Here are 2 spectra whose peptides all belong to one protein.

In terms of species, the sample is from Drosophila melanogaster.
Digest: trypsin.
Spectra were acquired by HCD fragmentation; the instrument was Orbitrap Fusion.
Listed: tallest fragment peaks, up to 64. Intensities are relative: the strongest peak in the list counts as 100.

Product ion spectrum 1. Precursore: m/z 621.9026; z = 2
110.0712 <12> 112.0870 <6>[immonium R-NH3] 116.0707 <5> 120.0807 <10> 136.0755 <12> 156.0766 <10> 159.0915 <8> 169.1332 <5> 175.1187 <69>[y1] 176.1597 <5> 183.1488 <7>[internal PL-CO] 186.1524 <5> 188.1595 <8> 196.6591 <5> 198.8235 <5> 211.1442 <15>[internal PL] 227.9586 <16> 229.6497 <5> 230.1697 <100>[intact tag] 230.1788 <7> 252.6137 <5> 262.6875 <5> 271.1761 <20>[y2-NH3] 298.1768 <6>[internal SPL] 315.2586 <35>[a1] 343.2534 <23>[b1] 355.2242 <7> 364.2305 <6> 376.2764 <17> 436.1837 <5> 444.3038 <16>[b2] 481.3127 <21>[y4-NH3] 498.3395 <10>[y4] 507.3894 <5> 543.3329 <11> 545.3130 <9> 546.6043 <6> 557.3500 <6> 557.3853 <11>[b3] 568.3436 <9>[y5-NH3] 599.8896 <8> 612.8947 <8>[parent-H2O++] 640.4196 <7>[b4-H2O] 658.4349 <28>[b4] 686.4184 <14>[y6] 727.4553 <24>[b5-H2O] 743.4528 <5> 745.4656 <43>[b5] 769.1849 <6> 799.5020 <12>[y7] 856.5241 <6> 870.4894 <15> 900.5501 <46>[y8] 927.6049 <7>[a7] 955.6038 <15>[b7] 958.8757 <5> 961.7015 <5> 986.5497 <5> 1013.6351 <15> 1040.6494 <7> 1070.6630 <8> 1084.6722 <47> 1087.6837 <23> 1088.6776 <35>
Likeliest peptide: (tmt)-ITLTSPLLR
Confidence: very high, 99%
Lower-ranked matches: none close

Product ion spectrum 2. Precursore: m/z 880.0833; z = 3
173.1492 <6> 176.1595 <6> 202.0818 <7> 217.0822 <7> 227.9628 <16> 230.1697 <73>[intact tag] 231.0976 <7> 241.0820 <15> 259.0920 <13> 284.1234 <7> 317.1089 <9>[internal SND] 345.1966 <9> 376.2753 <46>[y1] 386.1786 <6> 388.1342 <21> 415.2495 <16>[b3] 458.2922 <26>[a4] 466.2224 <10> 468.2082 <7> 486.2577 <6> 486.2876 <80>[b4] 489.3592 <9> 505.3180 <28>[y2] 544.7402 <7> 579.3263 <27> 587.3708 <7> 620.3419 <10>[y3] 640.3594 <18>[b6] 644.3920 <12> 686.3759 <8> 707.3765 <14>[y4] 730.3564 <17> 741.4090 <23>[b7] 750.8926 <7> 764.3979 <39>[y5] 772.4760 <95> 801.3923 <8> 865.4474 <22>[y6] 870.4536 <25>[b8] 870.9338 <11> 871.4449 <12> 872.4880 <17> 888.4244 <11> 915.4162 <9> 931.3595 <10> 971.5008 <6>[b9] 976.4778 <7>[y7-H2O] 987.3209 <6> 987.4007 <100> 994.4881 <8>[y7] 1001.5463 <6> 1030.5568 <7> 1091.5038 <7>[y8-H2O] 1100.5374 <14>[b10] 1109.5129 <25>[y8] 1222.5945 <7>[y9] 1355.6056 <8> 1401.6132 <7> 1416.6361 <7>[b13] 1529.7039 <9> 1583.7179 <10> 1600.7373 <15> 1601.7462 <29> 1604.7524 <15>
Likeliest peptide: (tmt)-AGGAPGTETESNDIDETGSDEK(tmt)
Confidence: very high, 99%
Lower-ranked matches: none close

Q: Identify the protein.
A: Zinc-finger protein at 72D, isoform B (Zn72D, Q86BI3).

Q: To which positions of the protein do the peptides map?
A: ITLTSPLLR (658-666), AGGAPGTETESNDIDETGSDEK (849-870).

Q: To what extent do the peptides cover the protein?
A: 31 of 884 residues (4%).